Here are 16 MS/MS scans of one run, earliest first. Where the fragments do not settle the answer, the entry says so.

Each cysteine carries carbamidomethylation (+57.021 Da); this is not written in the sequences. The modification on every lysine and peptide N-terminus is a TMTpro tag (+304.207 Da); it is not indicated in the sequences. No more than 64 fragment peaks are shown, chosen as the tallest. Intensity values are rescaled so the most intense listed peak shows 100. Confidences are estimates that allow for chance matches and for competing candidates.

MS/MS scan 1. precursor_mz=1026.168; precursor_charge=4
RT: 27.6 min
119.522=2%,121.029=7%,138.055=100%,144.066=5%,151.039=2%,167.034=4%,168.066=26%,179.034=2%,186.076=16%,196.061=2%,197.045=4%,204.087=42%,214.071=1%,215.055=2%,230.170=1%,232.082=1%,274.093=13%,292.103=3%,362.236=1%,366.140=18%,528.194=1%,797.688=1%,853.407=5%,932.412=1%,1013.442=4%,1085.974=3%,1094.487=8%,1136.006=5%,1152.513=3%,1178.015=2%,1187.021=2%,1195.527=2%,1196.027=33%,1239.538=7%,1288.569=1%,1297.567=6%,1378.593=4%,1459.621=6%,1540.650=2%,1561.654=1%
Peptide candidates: {"GPN(+1913.68)CSEPECPGNCHLR": "90%"}
Formula: C154[13C]7H258N32[15N]2O83S3
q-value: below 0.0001
Explained peaks:
138.06: HexNAc fragment oxonium
204.09: HexNAc oxonium
1196.03: Y1^2
168.07: HexNAc-2H2O oxonium
366.14: HexHexNAc oxonium
186.08: HexNAc-H2O oxonium
274.09: NeuAc-H2O oxonium
1094.49: Y0^2
1239.54: y10
1297.57: Y2^2
1459.62: Y4^2
144.07: HexNAc fragment oxonium
853.41: y7
1378.59: Y3^2
1013.44: y8
292.10: NeuAc oxonium
1540.65: Y5^2
362.24: b1
528.19: Hex2HexNAc oxonium
797.69: Y1^3
932.41: b6-17

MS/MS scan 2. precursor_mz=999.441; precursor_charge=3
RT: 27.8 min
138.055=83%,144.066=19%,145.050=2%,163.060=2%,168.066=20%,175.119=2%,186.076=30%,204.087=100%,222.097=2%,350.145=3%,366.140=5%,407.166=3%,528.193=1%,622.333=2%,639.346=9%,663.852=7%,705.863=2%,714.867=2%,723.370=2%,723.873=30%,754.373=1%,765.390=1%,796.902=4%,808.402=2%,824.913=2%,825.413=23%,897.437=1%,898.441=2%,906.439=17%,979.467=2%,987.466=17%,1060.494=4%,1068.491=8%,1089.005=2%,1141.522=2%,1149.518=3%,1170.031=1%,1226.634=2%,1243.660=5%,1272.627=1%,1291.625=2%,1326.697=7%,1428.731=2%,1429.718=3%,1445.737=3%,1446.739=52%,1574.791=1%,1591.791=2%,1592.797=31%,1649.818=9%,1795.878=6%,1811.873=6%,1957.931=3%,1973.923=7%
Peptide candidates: {"ANDTSYIR carrying about 1753 Da of N-glycan of unsettled composition": "90%"}
Explained peaks:
204.09: HexNAc oxonium
138.06: HexNAc fragment oxonium
1446.74: Y1
1592.80: Y1+Fuc
723.87: Y1^2
186.08: HexNAc-H2O oxonium
825.41: Y2^2
168.07: HexNAc-2H2O oxonium
144.07: HexNAc fragment oxonium
906.44: Y3^2
987.47: Y4^2
639.35: y5
1649.82: Y2
1068.49: Y5^2
1973.92: Y4
1811.87: Y3
1795.88: Y2+Fuc
366.14: HexHexNAc oxonium
1243.66: Y0
796.90: Y1+Fuc^2
175.12: y1
898.44: Y2+Fuc^2
622.33: Y0^2
528.19: Hex2HexNAc oxonium
754.37: y6

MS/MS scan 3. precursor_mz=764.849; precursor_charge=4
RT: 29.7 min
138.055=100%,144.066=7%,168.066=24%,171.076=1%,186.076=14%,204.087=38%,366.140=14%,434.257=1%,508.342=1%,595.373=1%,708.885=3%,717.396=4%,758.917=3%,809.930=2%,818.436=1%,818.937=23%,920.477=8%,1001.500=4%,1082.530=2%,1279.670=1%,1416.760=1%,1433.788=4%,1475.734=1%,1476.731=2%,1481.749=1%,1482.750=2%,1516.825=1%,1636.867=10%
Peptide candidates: {"EN(+1622.58)GSFSGK": "90%"}
Formula: C112[13C]14H204N16[15N]4O65
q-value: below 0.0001
Explained peaks:
138.06: HexNAc fragment oxonium
204.09: HexNAc oxonium
168.07: HexNAc-2H2O oxonium
818.94: Y1^2
186.08: HexNAc-H2O oxonium
366.14: HexHexNAc oxonium
1636.87: Y1
920.48: Y2^2
144.07: HexNAc fragment oxonium
717.40: Y0^2
1433.79: Y0
1001.50: Y3^2
1082.53: Y4^2
595.37: y3
434.26: b1
508.34: y2

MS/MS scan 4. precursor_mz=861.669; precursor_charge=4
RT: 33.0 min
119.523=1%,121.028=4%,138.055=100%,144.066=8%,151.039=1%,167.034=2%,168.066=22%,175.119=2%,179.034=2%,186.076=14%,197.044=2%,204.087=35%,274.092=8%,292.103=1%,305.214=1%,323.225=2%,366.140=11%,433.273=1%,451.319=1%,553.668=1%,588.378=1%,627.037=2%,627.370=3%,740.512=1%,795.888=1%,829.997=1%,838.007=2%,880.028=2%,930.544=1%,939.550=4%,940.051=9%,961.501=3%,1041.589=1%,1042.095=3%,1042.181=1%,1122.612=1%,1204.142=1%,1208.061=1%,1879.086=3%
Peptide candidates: {"QVIQNVTHK with an N-glycan of about 1769 Da, composition not settled": "90%"}
Explained peaks:
138.06: HexNAc fragment oxonium
204.09: HexNAc oxonium
168.07: HexNAc-2H2O oxonium
186.08: HexNAc-H2O oxonium
366.14: HexHexNAc oxonium
940.05: Y1^2 13C
144.07: HexNAc fragment oxonium
939.55: Y1^2
838.01: Y0^2
433.27: b1
305.21: whole tag
588.38: y2
451.32: y1

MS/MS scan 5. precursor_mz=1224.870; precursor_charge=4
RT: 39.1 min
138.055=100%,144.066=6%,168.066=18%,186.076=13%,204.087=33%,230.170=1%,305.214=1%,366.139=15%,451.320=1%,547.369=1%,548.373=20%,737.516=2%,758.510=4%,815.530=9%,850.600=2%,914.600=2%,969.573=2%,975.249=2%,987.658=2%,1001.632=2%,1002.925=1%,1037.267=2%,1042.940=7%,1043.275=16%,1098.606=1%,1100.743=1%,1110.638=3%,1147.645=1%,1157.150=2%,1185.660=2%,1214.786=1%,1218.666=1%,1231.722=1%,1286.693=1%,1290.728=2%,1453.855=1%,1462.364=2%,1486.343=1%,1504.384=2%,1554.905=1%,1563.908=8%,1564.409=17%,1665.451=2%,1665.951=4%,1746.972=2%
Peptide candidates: {"KLHINHNNLTESVGPLPK carrying about 1972 Da of N-glycan of unsettled composition, taking the precursor as the M+1 isotope peak": "90%"}
Explained peaks:
138.06: HexNAc fragment oxonium
204.09: HexNAc oxonium
548.37: y2
168.07: HexNAc-2H2O oxonium
1564.41: Y1^2 13C
1043.28: Y1^3 13C
366.14: HexHexNAc oxonium
186.08: HexNAc-H2O oxonium
815.53: y5
1563.91: Y1^2
1042.94: Y1^3
144.07: HexNAc fragment oxonium
1665.95: Y2^2 13C
758.51: y4
1110.64: Y2^3
1001.63: y7
975.25: Y0^3
1462.36: Y0^2
737.52: b1
914.60: y6
1665.45: Y2^2
850.60: b2
987.66: b3
1100.74: b4
451.32: y1
305.21: whole tag
1214.79: b5
1218.67: Y4^3
1231.72: y9

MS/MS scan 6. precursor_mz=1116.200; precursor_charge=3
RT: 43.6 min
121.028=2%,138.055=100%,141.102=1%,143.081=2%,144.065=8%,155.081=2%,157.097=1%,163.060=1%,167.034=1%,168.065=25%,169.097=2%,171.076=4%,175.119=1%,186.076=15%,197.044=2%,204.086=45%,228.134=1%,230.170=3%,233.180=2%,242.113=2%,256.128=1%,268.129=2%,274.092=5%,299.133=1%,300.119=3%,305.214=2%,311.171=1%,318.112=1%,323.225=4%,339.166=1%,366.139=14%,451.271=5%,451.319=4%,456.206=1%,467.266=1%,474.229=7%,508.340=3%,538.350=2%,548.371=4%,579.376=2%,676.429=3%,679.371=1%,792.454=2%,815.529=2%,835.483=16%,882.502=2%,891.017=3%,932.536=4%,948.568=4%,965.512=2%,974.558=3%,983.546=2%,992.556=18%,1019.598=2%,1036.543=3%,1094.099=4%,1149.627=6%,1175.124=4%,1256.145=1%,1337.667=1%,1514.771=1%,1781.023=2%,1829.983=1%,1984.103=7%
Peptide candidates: {"NETLALPAESK, glycosylated (about 1566 Da of glycan, composition uncertain)": "90%"}
Explained peaks:
138.06: HexNAc fragment oxonium
204.09: HexNAc oxonium
168.07: HexNAc-2H2O oxonium
992.56: Y1^2
835.48: y5
186.08: HexNAc-H2O oxonium
366.14: HexHexNAc oxonium
144.07: HexNAc fragment oxonium
1984.10: Y1
1094.10: Y2^2
1175.12: Y3^2
451.32: y1
948.57: y6
891.02: Y0^2
538.35: y2
1019.60: y7
1781.02: Y0
305.21: whole tag
169.10: int(PA)
1256.15: Y4^2
141.10: int(PA-28)

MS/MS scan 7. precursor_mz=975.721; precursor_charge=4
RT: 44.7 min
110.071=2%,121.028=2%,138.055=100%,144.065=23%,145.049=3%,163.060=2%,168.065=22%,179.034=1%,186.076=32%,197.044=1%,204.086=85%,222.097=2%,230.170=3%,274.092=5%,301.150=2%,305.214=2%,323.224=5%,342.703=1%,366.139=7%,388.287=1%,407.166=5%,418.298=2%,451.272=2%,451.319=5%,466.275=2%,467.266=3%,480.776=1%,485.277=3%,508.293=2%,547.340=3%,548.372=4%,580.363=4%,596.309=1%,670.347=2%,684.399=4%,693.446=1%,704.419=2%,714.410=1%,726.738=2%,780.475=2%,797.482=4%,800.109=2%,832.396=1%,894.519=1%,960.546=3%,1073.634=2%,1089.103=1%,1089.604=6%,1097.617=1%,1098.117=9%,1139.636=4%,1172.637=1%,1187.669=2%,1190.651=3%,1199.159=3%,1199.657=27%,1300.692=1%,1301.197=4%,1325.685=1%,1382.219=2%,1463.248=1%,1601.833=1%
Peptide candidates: {"LEHLYLNN(+1704.63)NSIEK": "90%"}
Formula: C152[13C]14H269N27[15N]4O74
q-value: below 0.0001
Explained peaks:
138.06: HexNAc fragment oxonium
204.09: HexNAc oxonium
186.08: HexNAc-H2O oxonium
1199.66: Y1^2
144.07: HexNAc fragment oxonium
168.07: HexNAc-2H2O oxonium
1098.12: Y0^2
366.14: HexHexNAc oxonium
451.32: y1
684.40: b3
1301.20: Y2^2
797.48: b4
580.36: y2
960.55: b5
547.34: b2
1382.22: Y3^2
418.30: b1
305.21: whole tag
780.48: y4
110.07: immonium H
1073.63: b6
800.11: Y1^3
1187.67: b7
1463.25: Y4^2
894.52: y5
693.45: y3
480.78: b5^2
342.70: b3^2

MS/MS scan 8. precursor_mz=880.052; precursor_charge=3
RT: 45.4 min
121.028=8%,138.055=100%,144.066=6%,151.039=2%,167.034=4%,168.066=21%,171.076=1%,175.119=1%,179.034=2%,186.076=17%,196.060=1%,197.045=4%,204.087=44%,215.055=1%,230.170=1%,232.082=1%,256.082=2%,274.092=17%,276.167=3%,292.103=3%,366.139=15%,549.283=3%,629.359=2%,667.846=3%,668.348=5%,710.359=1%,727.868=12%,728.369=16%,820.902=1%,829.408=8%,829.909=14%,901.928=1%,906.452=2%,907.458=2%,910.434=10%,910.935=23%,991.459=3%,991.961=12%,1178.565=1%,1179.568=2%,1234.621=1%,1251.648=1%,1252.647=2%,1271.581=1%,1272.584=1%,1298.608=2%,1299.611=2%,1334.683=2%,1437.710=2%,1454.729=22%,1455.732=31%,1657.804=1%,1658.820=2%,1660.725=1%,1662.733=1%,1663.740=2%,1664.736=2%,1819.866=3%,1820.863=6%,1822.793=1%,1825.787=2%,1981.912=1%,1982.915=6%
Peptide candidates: {"EDALN(+1386.49)ETR": "90%"}
Formula: C98[13C]7H173N17[15N]2O58
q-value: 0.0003
Explained peaks:
138.06: HexNAc fragment oxonium
204.09: HexNAc oxonium
1455.73: Y1 13C
1454.73: Y1
168.07: HexNAc-2H2O oxonium
186.08: HexNAc-H2O oxonium
274.09: NeuAc-H2O oxonium
728.37: Y1^2 13C
366.14: HexHexNAc oxonium
829.91: Y2^2 13C
727.87: Y1^2
910.43: Y3^2
829.41: Y2^2
144.07: HexNAc fragment oxonium
991.46: Y4^2
292.10: NeuAc oxonium
276.17: y2
549.28: b2
1819.87: Y3
1658.82: Y2 13C
1252.65: Y0 13C
1251.65: Y0
175.12: y1
1981.91: Y4
1657.80: Y2

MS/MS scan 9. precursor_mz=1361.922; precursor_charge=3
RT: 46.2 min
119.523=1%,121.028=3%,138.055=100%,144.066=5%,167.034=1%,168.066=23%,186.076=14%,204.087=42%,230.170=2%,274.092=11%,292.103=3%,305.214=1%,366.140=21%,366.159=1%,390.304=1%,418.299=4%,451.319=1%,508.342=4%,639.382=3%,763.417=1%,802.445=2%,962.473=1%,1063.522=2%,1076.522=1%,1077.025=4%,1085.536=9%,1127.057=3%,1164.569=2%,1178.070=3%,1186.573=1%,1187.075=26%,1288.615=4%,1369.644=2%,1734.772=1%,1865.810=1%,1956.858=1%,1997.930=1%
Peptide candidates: {"ISEEN(+1913.68)ETTCYMGK": "90%"}
Formula: C152[13C]14H269N23[15N]4O85S2
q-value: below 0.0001
Explained peaks:
138.06: HexNAc fragment oxonium
204.09: HexNAc oxonium
1187.08: Y1^2
168.07: HexNAc-2H2O oxonium
366.14: HexHexNAc oxonium
186.08: HexNAc-H2O oxonium
274.09: NeuAc-H2O oxonium
1085.54: Y0^2
144.07: HexNAc fragment oxonium
508.34: y2
418.30: b1
1288.62: Y2^2
292.10: NeuAc oxonium
639.38: y3
802.45: y4
1063.52: y6
1164.57: y7
1369.64: Y3^2
451.32: y1
962.47: y5
305.21: whole tag
763.42: b4
1734.77: y12-18
390.30: a1

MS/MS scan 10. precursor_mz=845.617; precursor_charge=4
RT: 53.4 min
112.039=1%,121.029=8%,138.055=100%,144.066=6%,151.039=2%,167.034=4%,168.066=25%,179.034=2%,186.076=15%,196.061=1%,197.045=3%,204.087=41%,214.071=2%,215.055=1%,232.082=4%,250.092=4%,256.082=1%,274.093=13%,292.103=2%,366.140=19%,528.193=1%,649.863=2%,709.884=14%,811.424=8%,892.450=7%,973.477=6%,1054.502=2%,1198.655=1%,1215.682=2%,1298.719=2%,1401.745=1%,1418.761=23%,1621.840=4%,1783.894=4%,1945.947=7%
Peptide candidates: unknown

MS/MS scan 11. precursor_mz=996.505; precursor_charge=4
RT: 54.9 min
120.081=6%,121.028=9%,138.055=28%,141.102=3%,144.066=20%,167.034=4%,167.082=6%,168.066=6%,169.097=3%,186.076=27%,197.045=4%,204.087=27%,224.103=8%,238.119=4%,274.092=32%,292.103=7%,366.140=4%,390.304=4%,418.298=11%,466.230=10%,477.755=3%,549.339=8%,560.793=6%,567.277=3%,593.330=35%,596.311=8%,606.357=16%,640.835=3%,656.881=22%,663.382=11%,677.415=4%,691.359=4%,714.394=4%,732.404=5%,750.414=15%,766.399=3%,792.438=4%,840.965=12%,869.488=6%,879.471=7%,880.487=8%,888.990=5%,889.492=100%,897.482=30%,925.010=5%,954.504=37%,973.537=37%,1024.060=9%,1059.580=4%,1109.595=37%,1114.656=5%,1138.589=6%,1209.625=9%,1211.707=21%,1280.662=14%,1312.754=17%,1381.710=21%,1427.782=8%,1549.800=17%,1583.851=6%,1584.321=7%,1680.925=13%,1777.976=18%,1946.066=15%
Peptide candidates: {"IMNSFGPSAATPAPPGVDTPPPSRPEK plus O-linked sugar of composition HexNAc1Hex1NeuAc1 (+656.228 Da), site not determined": "90%"}
Explained peaks:
889.49: y14^2
973.54: y16^2
954.50: b6
1109.60: Y0^3
593.33: y14^3
274.09: NeuAc-H2O oxonium
897.48: b5
138.06: HexNAc fragment oxonium
186.08: HexNAc-H2O oxonium
204.09: HexNAc oxonium
656.88: y9^2
1211.71: y8
1381.71: b11
144.07: HexNAc fragment oxonium
1777.98: y14
1312.75: y9
1549.80: b13
606.36: y8^2
750.41: b4
1946.07: y16
1280.66: b10
1680.93: y13
840.97: y13^2
418.30: b1
663.38: b3
466.23: int(PPGVD)
1209.63: b9
1024.06: y17^2
549.34: b2
880.49: y14-18^2
1427.78: y10
879.47: b5-18
292.10: NeuAc oxonium
168.07: HexNAc-2H2O oxonium
120.08: immonium F
869.49: a5
1138.59: b8
925.01: y15^2
1114.66: y7
732.40: b4-18
714.39: y10^2
677.42: y3
366.14: HexHexNAc oxonium
390.30: a1
792.44: y12^2
1059.58: y18^2
141.10: int(PA-28)
169.10: int(PA)
567.28: int(PPGVDT)

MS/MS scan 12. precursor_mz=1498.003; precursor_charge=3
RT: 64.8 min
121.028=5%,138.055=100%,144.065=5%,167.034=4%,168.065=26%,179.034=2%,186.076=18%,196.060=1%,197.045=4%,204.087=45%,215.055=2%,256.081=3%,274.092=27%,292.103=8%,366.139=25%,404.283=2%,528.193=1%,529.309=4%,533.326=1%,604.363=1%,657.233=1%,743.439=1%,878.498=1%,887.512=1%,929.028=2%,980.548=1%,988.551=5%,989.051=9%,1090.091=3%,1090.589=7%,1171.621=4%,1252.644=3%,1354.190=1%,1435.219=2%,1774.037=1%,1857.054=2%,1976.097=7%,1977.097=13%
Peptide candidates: {"VEAAQNLTLPGSLR plus an N-glycan near 2718 Da; its composition is open, taking the precursor as the M+1 isotope peak": "90%"}
Explained peaks:
138.06: HexNAc fragment oxonium
204.09: HexNAc oxonium
168.07: HexNAc-2H2O oxonium
366.14: HexHexNAc oxonium
186.08: HexNAc-H2O oxonium
1977.10: Y1 13C
989.05: Y1^2 13C
1090.59: Y2^2 13C
1976.10: Y1
144.07: HexNAc fragment oxonium
988.55: Y1^2
529.31: y5
1090.09: Y2^2
404.28: b1
528.19: Hex2HexNAc oxonium
604.36: b3
743.44: y7
533.33: b2

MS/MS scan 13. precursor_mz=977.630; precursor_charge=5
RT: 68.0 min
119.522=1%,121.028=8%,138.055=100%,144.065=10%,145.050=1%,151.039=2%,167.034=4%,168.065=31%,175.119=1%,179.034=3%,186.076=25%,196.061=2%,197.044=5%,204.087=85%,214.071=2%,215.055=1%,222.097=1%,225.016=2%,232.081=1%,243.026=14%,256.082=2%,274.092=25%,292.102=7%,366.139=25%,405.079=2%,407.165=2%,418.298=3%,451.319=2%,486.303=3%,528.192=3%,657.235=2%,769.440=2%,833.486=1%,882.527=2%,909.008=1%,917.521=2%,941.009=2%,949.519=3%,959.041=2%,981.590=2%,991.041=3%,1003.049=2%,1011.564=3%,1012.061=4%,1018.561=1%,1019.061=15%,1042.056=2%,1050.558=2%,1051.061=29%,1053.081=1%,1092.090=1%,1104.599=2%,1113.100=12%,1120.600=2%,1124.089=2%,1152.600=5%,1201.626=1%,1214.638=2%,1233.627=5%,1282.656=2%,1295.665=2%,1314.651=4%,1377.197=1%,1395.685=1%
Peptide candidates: {"ITYSIVQTN(+2861.00)CSK selected as M+1": "90%"}
Formula: C185[13C]14H326N26[15N]4O106S
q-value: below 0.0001
Explained peaks:
138.06: HexNAc fragment oxonium
204.09: HexNAc oxonium
168.07: HexNAc-2H2O oxonium
274.09: NeuAc-H2O oxonium
366.14: HexHexNAc oxonium
186.08: HexNAc-H2O oxonium
1113.10: Y1^2
144.07: HexNAc fragment oxonium
292.10: NeuAc oxonium
1012.06: Y0^2 13C
528.19: Hex2HexNAc oxonium
1011.56: Y0^2
418.30: b1
981.59: b6
657.24: HexHexNAcNeuAc oxonium
769.44: b4
1295.67: Y3^2
1214.64: Y2^2
882.53: b5
451.32: y1

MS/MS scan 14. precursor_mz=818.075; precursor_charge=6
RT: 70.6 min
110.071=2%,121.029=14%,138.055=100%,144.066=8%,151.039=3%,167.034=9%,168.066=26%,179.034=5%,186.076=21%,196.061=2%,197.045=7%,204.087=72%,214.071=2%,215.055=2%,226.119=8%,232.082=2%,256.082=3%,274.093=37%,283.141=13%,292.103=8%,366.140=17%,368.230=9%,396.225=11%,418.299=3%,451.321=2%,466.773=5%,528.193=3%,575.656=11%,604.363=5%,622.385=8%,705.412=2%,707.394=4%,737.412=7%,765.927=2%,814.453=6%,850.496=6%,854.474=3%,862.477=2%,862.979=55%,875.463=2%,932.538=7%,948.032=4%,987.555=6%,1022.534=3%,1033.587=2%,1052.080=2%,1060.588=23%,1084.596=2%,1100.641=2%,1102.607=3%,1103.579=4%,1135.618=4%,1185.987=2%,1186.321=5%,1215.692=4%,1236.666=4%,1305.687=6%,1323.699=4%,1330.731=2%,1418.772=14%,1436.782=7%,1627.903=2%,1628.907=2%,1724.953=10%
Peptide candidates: unidentified

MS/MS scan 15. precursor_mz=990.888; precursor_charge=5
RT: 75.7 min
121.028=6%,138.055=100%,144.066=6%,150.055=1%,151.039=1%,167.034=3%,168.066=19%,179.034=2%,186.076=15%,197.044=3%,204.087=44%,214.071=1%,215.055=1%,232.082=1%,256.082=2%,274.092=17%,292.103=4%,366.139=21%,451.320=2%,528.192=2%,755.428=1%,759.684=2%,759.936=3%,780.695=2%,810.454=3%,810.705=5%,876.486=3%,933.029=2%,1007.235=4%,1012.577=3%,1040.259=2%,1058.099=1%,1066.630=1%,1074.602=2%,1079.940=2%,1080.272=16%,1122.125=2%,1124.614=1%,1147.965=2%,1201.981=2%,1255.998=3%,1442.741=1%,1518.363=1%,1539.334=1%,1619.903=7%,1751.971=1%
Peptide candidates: {"VDKDLQSLEDILHQVEN(+1913.68)K selected as M+1": "90%"}
Formula: C188[13C]21H345N33[15N]6O95
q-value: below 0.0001
Explained peaks:
138.06: HexNAc fragment oxonium
204.09: HexNAc oxonium
366.14: HexHexNAc oxonium
168.07: HexNAc-2H2O oxonium
274.09: NeuAc-H2O oxonium
1080.27: Y1^3
186.08: HexNAc-H2O oxonium
1619.90: b9-17
144.07: HexNAc fragment oxonium
292.10: NeuAc oxonium
1012.58: Y0^3
876.49: b10^2
759.94: Y0^4 13C
810.45: b9-17^2
1256.00: Y4^3
1147.97: Y2^3
528.19: Hex2HexNAc oxonium
933.03: b11^2
1201.98: Y3^3
759.68: Y0^4
451.32: y1
1122.13: b14^2
1518.36: Y0^2
1058.10: b13^2
1751.97: b10
1066.63: b4

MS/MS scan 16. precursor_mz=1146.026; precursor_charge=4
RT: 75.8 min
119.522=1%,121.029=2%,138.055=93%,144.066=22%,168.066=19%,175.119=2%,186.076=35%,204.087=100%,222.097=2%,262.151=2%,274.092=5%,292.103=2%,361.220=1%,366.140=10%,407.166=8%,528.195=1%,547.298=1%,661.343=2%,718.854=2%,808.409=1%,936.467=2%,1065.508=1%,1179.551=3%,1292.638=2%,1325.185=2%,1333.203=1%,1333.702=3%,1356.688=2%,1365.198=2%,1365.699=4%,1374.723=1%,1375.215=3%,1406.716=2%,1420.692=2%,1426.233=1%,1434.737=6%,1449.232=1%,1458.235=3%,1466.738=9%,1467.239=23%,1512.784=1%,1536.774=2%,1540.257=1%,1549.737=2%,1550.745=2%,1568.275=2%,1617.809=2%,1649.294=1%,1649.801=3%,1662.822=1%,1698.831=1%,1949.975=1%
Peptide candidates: {"M(+15.99)LNTSSLLEQLNEQFNWVSR carrying about 1851 Da of N-glycan of unsettled composition, taking the precursor as the M+1 isotope peak": "90%"}
Explained peaks:
204.09: HexNAc oxonium
138.06: HexNAc fragment oxonium
186.08: HexNAc-H2O oxonium
1467.24: Y1^2 13C
144.07: HexNAc fragment oxonium
168.07: HexNAc-2H2O oxonium
366.14: HexHexNAc oxonium
1466.74: Y1^2
1365.70: Y0^2 13C
1649.80: Y3^2 13C
1179.55: y9
175.12: y1
1568.28: Y2^2
262.15: y2
1365.20: Y0^2
1420.69: y11
1550.75: y12 13C
661.34: y5
936.47: y7
1549.74: y12
1292.64: y10
361.22: y3
1065.51: y8
1662.82: y13
808.41: y6
528.20: Hex2HexNAc oxonium
547.30: y4
1649.29: Y3^2
1949.98: y16

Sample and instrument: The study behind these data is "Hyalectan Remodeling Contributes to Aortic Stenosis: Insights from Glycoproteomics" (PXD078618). The material is from Homo sapiens. The sample: material: aortic valve leaflet; extract: guanidine HCl extract, glycopeptide enriched (HILIC-Z); multiplexed groups: control valve, noncalcified and calcified regions of diseased valve, pooled reference. Proteolysis: trypsin. Mass spectrometer Orbitrap Ascend, fragmentation HCD.